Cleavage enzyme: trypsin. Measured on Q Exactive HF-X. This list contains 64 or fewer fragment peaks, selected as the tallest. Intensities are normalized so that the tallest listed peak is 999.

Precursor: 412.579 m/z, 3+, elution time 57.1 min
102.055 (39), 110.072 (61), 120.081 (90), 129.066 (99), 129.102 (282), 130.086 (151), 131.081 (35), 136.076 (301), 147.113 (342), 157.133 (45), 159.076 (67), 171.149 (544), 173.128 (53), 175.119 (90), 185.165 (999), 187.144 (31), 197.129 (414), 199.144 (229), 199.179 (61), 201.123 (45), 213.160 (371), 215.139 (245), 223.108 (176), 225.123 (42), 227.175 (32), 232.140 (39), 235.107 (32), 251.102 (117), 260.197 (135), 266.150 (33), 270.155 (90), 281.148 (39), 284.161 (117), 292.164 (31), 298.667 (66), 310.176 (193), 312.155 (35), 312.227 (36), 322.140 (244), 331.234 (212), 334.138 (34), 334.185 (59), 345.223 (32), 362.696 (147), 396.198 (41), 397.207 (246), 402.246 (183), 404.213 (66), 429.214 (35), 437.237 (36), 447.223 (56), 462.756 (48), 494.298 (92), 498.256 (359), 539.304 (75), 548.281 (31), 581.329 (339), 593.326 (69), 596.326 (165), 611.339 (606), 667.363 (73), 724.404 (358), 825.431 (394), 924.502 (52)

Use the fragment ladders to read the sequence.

The neutral mass calculated from the precursor m/z 412.579 and charge 3+ is 1234.715 Da.

y-ion series, C-terminus onward, starting at 19.018 (water plus a proton):
y1 175.119: +156.101 = R
y2 232.140: +57.021 = G
y3 345.223: +113.083 = L/I
y4 402.246: +57.023 = G
y5 539.304: +137.058 = H
y6 596.326: +57.022 = G
y7 667.363: +71.037 = A
y9 825.431: +158.068 = possibly A + S, or G + T (order not shown)
y10 924.502: +99.071 = V
Last y ion to whole peptide (MH+): 311.22 = an open gap

b series, N-terminal end first, starting from the mass of a proton (1.007):
b2 199.144: +198.137 = a mass that would fit V + V
b3 312.227: +113.083 = L/I

Combined: <gap 198.137>LV<gap 158.068>AGHGLGR. These steps give only the mass of each gap. I and L are not distinguished.

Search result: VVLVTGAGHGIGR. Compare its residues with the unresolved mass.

VV accounts for the 198.137 gap (calc. 198.137).
TG accounts for the 158.068 gap (calc. 158.069).
The peptide's calculated mass is 1234.715 Da.

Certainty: 99%
Identified fragments: 175.119 (y1), 232.140 (y2), 345.223 (y3), 402.246 (y4), 539.304 (y5), 270.155 (y5++), 596.326 (y6), 298.667 (y6++), 667.363 (y7), 334.185 (y7++), 362.696 (y8++), 825.431 (y9), 924.502 (y10), 462.756 (y10++), 199.144 (b2), 312.227 (b3), 404.213 (y9-H2O++), 171.149 (a2), 110.072 (immonium H)